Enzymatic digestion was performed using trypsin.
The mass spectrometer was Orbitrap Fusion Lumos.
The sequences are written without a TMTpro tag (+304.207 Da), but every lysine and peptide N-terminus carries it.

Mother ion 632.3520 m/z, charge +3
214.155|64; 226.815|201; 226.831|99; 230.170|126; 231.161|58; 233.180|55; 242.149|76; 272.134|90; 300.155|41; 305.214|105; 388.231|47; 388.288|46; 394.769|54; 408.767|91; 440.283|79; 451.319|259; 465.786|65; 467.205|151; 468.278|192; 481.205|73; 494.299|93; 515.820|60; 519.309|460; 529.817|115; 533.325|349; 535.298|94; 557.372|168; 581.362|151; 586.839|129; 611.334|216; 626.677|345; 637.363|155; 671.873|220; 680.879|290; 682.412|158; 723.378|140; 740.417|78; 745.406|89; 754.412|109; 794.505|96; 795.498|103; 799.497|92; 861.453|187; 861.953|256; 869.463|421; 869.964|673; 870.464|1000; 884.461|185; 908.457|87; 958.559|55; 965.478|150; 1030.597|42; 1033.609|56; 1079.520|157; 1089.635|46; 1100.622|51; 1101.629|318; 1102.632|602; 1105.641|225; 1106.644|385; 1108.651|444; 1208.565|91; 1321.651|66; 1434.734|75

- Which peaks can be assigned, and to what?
  b1++ at 231.161, y2-NH3 at 272.134, cleaved tag at 305.214, y3 at 388.231, b4++ at 408.767, b5++ at 465.786, b6++ at 494.299, b7++ at 529.817, y4 at 535.298, b2-NH3 at 557.372, b8++ at 586.839, prec-NH3+++ at 626.677, b9++ at 637.363, b10-H2O++ at 671.873, b10++ at 680.879, y6 at 723.378, b11-H2O++ at 745.406, b11++ at 754.412, b4-NH3 at 799.497, y8 at 908.457, y9 at 965.478, y10 at 1079.520, y11 at 1208.565, y12 at 1321.651, y13 at 1434.734

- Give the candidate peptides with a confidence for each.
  {"RLLENGANTSFVNR": 0.99}